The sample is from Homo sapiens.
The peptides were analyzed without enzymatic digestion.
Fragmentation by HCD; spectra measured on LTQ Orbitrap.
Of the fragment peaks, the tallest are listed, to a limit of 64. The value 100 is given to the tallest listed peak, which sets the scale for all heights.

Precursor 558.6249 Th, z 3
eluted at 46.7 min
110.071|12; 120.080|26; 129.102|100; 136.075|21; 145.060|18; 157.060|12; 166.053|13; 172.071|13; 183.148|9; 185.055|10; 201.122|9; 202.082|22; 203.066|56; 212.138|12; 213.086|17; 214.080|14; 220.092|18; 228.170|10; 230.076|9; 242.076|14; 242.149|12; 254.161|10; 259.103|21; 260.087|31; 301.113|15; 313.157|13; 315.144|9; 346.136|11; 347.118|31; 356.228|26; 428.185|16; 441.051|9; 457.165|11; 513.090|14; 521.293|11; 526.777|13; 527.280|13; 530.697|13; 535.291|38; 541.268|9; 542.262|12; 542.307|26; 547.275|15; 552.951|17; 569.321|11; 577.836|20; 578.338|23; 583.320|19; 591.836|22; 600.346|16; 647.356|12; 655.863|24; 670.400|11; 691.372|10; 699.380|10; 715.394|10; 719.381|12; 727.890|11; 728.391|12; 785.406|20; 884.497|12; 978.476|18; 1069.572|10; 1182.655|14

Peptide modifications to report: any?
None to report.

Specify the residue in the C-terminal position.
Serine, i.e. S.

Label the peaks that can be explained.
ion	m/z
y2	220.092
b2	228.170
b3	356.228
b4	542.307
b5	670.400
b7	884.497
b9	1069.572
b9 2+	535.291
b10	1182.655
b10 2+	591.836
b11 2+	655.863
b12 2+	699.380
b13 2+	727.890
y2-H2O	202.082
y2-NH3	203.066
y3-H2O	259.103
y3-NH3	260.087
y4-H2O	346.136
y4-NH3	347.118
b9-NH3 2+	526.777
b10-NH3 2+	583.320
b11-NH3 2+	647.356
b13-NH3 2+	719.381
prec-NH3 3+	552.951
int. SG	145.060
int. GN	172.071
int. DN	230.076
int. LQ	242.149
int. DNA	301.113
int. QW	315.144
b9-NH3 2+ isotope	527.280
b13 2+ isotope	728.391

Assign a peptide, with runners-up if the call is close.
KVQWKVDNALQSGNS
Probability correct: 99%
Close rivals: none found

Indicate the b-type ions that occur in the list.
b2, b3, b4, b5, b7, b9, b10, b11, b12 and b13.